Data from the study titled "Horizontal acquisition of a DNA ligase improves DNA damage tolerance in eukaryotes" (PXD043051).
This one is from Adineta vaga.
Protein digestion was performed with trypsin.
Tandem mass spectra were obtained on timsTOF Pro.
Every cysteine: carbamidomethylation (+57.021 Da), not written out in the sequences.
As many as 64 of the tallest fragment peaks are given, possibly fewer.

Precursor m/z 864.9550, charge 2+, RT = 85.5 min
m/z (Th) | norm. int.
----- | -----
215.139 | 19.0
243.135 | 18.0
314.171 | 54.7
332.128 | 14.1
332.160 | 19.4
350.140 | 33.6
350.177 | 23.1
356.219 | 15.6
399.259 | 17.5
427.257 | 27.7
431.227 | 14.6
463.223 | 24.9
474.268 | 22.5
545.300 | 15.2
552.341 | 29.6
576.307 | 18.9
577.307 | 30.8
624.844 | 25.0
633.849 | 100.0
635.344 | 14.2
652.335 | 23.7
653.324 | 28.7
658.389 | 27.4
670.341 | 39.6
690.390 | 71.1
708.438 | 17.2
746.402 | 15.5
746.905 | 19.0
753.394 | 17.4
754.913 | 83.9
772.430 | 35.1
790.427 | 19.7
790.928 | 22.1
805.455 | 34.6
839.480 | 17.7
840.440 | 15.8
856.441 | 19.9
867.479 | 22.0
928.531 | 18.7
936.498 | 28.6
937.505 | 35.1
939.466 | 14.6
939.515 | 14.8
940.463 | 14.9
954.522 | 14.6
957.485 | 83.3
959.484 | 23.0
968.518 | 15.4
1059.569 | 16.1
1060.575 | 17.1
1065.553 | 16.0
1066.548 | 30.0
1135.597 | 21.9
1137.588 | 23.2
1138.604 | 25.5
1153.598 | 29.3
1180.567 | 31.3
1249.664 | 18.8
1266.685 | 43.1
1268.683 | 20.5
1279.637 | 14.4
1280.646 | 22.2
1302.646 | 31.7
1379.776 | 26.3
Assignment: ELALNEMRPVLIEAM
Estimated probability: 99%
Competing matches: none close
Modified residues: none | Formula: C75H129N19O23S2 | Calculated mass: 1727.8950 Da | Precursor error: +0.3 ppm | Explained intensity: 65% | Backbone bonds with an ion: 11 of 14 | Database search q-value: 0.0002
Assignments: [(633.849, "b11^2+"), (754.913, "b13^2+"), (957.485, "b8"), (690.390, "b12^2+"), (314.171, "b3"), (1266.685, "b11"), (670.341, "b6"), (772.430, "y7"), (350.140, "y3"), (1302.646, "y11"), (577.307, "b10^2+"), (552.341, "int PVLIE"), (1153.598, "b10"), (427.257, "b4"), (1379.776, "b12"), (624.844, "b11-H2O^2+"), (463.223, "y4"), (652.335, "b6-H2O"), (790.928, "b14^2+ isotope"), (1135.597, "b10-H2O"), (856.441, "p-NH3^2+"), (790.427, "b14^2+"), (215.139, "a2"), (746.905, "b13-NH3^2+ isotope"), (576.307, "y5"), (1249.664, "b11-NH3"), (928.531, "y8"), (243.135, "b2"), (399.259, "a4"), (1060.575, "y9 isotope"), (1059.569, "y9"), (356.219, "int LIE"), (746.402, "b13-NH3^2+"), (940.463, "b8-NH3"), (939.466, "b8-H2O"), (332.128, "y3-H2O")]